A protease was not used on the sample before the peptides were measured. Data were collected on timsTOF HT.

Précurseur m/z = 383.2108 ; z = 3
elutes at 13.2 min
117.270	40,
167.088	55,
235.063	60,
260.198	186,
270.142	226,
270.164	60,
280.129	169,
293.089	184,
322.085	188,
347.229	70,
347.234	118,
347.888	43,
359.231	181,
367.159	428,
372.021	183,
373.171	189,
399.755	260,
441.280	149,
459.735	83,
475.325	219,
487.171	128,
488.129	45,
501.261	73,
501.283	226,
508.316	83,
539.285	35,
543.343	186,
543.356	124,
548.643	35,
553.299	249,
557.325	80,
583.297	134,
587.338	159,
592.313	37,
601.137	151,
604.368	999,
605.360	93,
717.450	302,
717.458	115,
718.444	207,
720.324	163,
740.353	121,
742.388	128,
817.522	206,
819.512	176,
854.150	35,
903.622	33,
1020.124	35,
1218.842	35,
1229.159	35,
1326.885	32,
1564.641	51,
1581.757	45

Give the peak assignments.
  260.198 y2 +LK
  347.229 y3 +S
  475.325 y4 +K
  604.368 y5 +E
  717.450 y6 +I
  359.231 y6^2
  501.261 b9^2
  587.338 y5-NH3
  399.755 y7-H2O^2
  501.283 y9-NH3^2

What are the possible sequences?
EDSVIEKSLK
Confidence: 0.99

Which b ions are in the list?
b9.

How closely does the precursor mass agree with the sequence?
Theory gives m/z 383.2117; the error is then -2.3 ppm.

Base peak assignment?
At m/z 604.368: y5, corresponding to the last 5 residues (EKSLK), charge 1+.